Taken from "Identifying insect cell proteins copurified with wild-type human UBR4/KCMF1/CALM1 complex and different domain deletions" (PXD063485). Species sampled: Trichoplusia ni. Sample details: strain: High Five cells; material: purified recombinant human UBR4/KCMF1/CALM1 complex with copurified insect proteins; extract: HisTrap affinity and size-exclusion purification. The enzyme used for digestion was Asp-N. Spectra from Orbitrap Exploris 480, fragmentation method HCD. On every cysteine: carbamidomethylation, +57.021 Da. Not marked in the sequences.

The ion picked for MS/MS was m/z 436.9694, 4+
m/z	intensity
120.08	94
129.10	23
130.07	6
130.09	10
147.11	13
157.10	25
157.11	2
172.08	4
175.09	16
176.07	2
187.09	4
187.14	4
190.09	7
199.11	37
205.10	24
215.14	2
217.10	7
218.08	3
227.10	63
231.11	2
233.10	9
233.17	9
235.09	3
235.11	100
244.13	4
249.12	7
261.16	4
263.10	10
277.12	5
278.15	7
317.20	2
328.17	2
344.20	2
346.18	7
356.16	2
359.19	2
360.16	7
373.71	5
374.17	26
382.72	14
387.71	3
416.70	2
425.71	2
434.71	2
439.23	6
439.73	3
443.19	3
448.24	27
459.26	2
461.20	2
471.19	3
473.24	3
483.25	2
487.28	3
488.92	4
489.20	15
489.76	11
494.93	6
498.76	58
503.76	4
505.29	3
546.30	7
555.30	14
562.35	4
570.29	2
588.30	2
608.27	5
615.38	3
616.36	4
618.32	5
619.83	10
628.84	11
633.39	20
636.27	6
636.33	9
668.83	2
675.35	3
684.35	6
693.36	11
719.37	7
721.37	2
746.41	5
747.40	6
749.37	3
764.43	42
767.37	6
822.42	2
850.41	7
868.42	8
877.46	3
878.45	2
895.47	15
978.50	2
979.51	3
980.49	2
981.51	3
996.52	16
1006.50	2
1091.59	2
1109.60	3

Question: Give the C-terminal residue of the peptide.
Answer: The residue is lysine (K).

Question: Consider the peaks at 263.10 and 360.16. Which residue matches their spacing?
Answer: They sit 97.06 apart, and that matches proline (P) (residue mass 97.05).

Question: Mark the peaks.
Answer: 147.11 [y1+ +K] | 278.15 [y2+ +M] | 562.35 [y4+ +RK] | 633.39 [y5+ +A] | 317.20 [y5++] | 764.43 [y6+ +M] | 382.72 [y6++] | 895.47 [y7+ +M] | 448.24 [y7++] | 996.52 [y8+ +T] | 498.76 [y8++] | 1109.60 [y9+ +L] | 555.30 [y9++] | 628.84 [y10++ +F] | 693.36 [y11++ +E] | 494.93 [y12+++ +P] | 263.10 [b2+ +DF] | 360.16 [b3+ +P] | 489.20 [b4+ +E] | 636.27 [b5+ +F] | 129.10 [y1-H2O+] | 130.09 [y1-NH3+] | 616.36 [y5-NH3+] | 747.40 [y6-NH3+] | 878.45 [y7-NH3+] | 439.73 [y7-NH3++] | 978.50 [y8-H2O+] | 489.76 [y8-H2O++] | 1091.59 [y9-H2O+] | 546.30 [y9-H2O++] | 619.83 [y10-H2O++] | 684.35 [y11-H2O++] | 471.19 [b4-H2O+] | 235.11 [a2+] | 461.20 [a4+] | 608.27 [a5+] | 187.14 [internal LT-CO] | 199.11 [internal PE-CO] | 205.10 [internal TM-CO] | 215.14 [internal LT] | 227.10 [internal PE] | 233.10 [internal TM] | 233.17 [internal FL-CO] | 249.12 [internal EF-CO] | 261.16 [internal FL] | 277.12 [internal EF] | 356.16 [internal FPE-H2O] | 359.19 [internal MAR] | 374.17 [internal FPE] | 487.28 [internal MARK] | 588.30 [internal PEFLT] | 120.08 [immonium F]

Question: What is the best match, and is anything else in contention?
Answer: DFPEFLTMMARKMK
Certainty: 99%

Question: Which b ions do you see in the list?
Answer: b2, b3, b4 and b5.

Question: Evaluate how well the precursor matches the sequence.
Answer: Error -1.5 ppm vs. calculated m/z 436.9700.

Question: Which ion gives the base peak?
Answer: Assignment for m/z 235.11: a2+, i.e. the first 2 residues (DF), charge 1+, minus CO.